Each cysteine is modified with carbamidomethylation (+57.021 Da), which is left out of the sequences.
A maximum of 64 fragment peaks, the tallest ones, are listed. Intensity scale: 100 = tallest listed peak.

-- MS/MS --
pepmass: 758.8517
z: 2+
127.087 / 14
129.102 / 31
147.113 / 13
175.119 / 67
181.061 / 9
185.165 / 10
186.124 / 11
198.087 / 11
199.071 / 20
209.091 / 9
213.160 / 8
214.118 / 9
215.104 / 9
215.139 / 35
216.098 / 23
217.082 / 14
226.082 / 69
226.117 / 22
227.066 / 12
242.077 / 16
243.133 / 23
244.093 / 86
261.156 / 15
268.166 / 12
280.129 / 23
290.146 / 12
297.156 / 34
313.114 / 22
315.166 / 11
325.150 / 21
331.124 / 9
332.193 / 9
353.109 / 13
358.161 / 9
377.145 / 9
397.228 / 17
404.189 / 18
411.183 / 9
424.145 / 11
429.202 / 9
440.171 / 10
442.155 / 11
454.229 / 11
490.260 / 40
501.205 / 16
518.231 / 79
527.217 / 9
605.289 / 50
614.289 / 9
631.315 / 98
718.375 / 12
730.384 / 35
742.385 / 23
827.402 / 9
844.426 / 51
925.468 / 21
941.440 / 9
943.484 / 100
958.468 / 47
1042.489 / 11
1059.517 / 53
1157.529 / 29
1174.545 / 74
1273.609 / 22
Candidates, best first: {"ENVDTNNVINNDR": "99%"}
Mods: none; Calculated mass: 1515.6914 Da; Intensity explained: 59%; Backbone bonds with an ion: 11 of 12; Measured neutral mass: 1515.689 Da
Matched peaks: 175.119: y1; 185.165: internal VI-CO; 186.124: internal NV-CO; 199.071: internal DT-H2O; 213.160: internal VI; 214.118: internal NV; 215.104: internal VD; 216.098: a2; 217.082: internal DT; 226.082: b2-H2O; 227.066: b2-NH3; 244.093: b2; 290.146: y2; 313.114: internal DTN-H2O; 315.166: a3; 325.150: b3-H2O; 331.124: internal DTN; 404.189: y3; 501.205: y4-NH3; 518.231: y4; 614.289: y5-NH3; 631.315: y5; 730.384: y6; 827.402: y7-NH3; 844.426: y7; 941.440: y8-NH3; 958.468: y8; 1042.489: y9-NH3; 1059.517: y9; 1174.545: y10; 1273.609: y11

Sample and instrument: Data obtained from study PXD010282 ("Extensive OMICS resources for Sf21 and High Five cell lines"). The study covers Spodoptera frugiperda and Trichoplusia ni. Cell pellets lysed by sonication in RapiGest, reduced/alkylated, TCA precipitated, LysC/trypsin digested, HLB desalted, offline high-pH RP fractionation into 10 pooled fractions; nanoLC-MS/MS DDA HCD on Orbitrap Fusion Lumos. Conditions of this sample: strain: Sf21; material: cells; extract: tryptic peptides, high pH reversed-phase prefractionated; method: MaxQuant Andromeda peak list, HCD FTMS. The peptides result from digestion with trypsin. Multiply charged fragments may be listed at their singly charged m/z, since the data were charge-deconvoluted.